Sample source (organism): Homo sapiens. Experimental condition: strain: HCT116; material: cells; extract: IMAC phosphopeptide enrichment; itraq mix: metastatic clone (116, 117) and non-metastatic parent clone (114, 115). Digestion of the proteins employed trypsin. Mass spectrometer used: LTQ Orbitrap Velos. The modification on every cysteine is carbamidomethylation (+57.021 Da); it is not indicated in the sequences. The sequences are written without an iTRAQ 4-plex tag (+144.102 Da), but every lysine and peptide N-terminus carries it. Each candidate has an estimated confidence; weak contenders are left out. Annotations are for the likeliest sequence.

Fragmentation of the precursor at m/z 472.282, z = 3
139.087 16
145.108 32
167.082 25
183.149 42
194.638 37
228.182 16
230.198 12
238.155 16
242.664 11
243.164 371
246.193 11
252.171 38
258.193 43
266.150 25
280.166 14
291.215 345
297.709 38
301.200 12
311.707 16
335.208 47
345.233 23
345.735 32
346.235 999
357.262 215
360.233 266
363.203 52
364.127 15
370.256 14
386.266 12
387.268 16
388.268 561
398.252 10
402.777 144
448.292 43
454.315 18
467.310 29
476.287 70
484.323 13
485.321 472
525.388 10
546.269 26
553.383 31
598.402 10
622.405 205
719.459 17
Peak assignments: 291.22 y1, 388.27 y2, 194.64 y2++, 485.32 y3, 243.16 y3++, 598.40 y4, 258.19 b1, 357.26 b2, 454.32 b3, 553.38 b4, 370.26 y2-H2O, 467.31 y3-H2O, 622.41 b5-H3PO4, 719.46 b6-H3PO4, 230.20 a1, 525.39 a4, 364.13 internal PVS[Phospho], 145.11 whole tag
Proposed peptide: LVPVS[Phospho]PLPPK
Match confidence: 0.99
Other possibilities: none close
Modified residues: phosphorylation on S5
Calculated monoisotopic mass: 1413.8240 Da
Intensity explained: 55%
Bonds covered: 8 of 9
Source protein: Adenylyltransferase and sulfurtransferase MOCS3 (MOCS3, O95396)
Position in protein: 43-52
Species: Homo sapiens